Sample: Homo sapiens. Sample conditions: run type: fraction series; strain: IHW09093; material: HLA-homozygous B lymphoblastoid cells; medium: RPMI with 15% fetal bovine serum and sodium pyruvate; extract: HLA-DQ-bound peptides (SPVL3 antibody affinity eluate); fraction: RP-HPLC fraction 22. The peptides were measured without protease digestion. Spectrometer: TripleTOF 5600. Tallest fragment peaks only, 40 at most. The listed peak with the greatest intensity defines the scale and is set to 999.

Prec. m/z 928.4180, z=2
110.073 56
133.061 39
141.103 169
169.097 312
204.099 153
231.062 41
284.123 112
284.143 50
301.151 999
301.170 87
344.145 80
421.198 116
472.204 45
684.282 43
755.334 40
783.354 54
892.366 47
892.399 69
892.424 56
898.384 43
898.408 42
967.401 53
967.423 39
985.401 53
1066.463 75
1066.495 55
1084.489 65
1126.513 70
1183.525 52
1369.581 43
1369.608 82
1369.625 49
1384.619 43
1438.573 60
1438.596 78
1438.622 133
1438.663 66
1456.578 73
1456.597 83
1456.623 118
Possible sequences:
  DDLQPWHSFGADSVPAN, 0.99
Molecular formula: C82H114N22O28 | Theoretical neutral mass: 1854.8173 Da | Matched intensity: 70% | Backbone bonds with an ion: 12 of 16 | Species: Homo sapiens | Neutral mass: 1854.821 Da
Explained peaks: 133.061 -> y1; 204.099 -> y2; 301.151 -> y3; 1384.619 -> y13; 231.062 -> b2; 344.145 -> b3; 472.204 -> b4; 755.334 -> b6; 892.399 -> b7; 1126.513 -> b9; 1183.525 -> b10; 1369.581 -> b12; 1456.623 -> b13; 284.123 -> y3-17; 1084.489 -> y11-17; 1438.596 -> b13-18; 141.103 -> int. PA-28; 169.097 -> int. PA; 284.143 -> int. PW; 421.198 -> int. PWH; 110.073 -> immonium H